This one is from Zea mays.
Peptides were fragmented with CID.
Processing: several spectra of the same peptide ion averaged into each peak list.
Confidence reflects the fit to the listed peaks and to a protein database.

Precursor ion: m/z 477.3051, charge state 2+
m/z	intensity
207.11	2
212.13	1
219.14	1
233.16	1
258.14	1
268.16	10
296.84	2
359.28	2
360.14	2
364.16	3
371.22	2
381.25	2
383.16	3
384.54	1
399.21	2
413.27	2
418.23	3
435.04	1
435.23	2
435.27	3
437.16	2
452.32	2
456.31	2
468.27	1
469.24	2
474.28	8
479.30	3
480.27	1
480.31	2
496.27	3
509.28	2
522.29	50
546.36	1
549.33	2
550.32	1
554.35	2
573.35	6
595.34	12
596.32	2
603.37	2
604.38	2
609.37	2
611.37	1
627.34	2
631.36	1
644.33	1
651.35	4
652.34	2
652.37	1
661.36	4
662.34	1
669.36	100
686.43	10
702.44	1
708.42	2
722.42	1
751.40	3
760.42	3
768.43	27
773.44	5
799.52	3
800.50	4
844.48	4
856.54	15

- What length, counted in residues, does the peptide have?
  It contains 9 residues.

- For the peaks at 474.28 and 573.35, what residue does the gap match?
  The observed gap, 99.07, agrees with the residue mass of valine (V), 99.07.

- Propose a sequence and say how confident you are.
  - PGLLVDLVK	high, 99%

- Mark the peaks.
  y4+	474.28
y5+	573.35
y6+	686.43
y7+	799.52
y8+	856.54
b3+	268.16
b4+	381.25
b5+	480.31
b6+	595.34
b7+	708.42
a5+	452.32

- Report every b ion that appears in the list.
  b3, b4, b5, b6 and b7.

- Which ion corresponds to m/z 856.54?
  Ion: y8+. m/z: 856.54. Corresponds to the last 8 residues (GLLVDLVK), charge 1+.

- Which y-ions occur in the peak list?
  y4, y5, y6, y7 and y8.